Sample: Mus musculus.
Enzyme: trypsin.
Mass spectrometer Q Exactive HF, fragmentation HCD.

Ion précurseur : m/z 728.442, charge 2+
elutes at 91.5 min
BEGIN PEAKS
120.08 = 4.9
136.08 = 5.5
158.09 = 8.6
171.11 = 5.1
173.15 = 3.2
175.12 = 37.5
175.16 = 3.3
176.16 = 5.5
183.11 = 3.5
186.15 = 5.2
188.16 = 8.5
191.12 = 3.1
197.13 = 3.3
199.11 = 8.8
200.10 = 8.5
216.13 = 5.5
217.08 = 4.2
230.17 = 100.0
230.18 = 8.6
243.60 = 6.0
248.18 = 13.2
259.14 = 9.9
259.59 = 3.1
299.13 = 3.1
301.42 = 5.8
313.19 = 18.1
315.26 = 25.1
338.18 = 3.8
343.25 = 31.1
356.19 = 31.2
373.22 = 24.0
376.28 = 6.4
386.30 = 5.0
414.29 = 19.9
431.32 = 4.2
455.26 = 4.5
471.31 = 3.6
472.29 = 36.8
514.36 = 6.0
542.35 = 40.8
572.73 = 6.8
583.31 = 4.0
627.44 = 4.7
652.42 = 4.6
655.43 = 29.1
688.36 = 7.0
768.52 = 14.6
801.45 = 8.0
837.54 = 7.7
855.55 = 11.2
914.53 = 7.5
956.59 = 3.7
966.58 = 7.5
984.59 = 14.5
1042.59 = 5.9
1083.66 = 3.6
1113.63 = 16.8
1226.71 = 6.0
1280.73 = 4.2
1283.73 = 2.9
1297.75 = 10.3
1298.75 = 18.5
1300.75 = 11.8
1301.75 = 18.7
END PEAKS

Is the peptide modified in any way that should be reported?
Yes: a TMT 6/10/11-plex tag on the N-terminus.

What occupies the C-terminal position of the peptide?
Arginine, written R.

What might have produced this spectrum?
[+229.1629]-LAQLLSEVPTR
Certainty: 0.99

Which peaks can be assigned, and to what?
230.17 -> whole tag, 542.35 -> b(3), 175.12 -> y(1), 472.29 -> y(4), 356.19 -> y(3)-NH3, 343.25 -> b(1), 655.43 -> b(4), 315.26 -> a(1), 373.22 -> y(3), 414.29 -> b(2), 313.19 -> internal AQL, 1113.63 -> y(10), 768.52 -> b(5), 984.59 -> b(7), 855.55 -> b(6), 259.14 -> y(2)-NH3, 199.11 -> internal PT, 158.09 -> y(1)-NH3, 200.10 -> internal AQ, 801.45 -> y(7), 837.54 -> b(6)-H2O, 914.53 -> y(8), 966.58 -> b(7)-H2O, 688.36 -> y(6), 514.36 -> a(3), 1042.59 -> y(9), 171.11 -> internal PT-CO, 386.30 -> a(2), 627.44 -> a(4), 455.26 -> y(4)-NH3, 217.08 -> internal SE, 956.59 -> a(7), 1083.66 -> b(8), 197.13 -> internal VP

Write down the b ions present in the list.
b1, b2, b3, b4, b5, b6, b7 and b8.

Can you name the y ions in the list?
y1, y3, y4, y6, y7, y8, y9 and y10.

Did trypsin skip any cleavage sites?
No.